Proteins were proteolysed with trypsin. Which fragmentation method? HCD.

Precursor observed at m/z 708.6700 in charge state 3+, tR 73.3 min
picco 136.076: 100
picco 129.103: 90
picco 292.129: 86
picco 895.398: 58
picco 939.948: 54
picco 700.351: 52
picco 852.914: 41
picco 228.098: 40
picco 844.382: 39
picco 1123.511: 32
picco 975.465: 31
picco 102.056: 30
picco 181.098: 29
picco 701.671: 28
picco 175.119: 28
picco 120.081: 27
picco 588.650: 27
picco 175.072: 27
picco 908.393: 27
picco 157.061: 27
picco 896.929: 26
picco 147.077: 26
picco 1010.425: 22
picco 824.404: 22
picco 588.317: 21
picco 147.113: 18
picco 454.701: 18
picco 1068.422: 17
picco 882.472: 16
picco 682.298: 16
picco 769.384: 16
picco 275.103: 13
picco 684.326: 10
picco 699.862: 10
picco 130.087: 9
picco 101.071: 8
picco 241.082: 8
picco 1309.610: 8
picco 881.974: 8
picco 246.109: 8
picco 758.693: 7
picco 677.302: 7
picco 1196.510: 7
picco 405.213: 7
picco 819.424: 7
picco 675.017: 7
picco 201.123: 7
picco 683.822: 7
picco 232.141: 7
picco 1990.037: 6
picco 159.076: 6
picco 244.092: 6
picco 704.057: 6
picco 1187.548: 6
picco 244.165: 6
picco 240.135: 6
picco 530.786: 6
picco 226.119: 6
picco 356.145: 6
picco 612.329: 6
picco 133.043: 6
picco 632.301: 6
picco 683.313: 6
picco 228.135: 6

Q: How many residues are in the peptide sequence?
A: Length: 19 residues.

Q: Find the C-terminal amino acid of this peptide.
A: R = arginine.

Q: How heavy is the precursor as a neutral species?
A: 2122.988 Da, where the mass equals 3 times (m/z − 1.00728).

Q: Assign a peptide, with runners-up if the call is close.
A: SSASSGPQILKC(+57.02)PEAEC(+57.02)FR
Confidence in the match: very strong

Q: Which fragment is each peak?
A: 101.071 -> imm(Q); 102.056 -> imm(E); 120.081 -> imm(F); 133.043 -> imm(C(cam)); 147.077 -> a_2; 157.061 -> b_2-H2O; 175.072 -> b_2; 175.119 -> y_1; 228.098 -> b_3-H2O; 246.109 -> b_3; 454.701 -> y_7++; 682.298 -> y_5; 824.404 -> y_13++; 852.914 -> y_14++; 908.393 -> y_7; 939.948 -> y_16++; 975.465 -> y_17++; 1068.422 -> y_8; 1196.510 -> y_9; 1309.610 -> y_10

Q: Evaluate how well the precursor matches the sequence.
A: +5.0 ppm, based on a calculated m/z of 708.6665.

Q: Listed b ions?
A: b2 and b3.

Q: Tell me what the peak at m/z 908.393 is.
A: That peak, m/z 908.393, is y_7: the last 7 residues (PEAECFR), charge 1+.

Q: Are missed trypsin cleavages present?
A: 1 (after K11).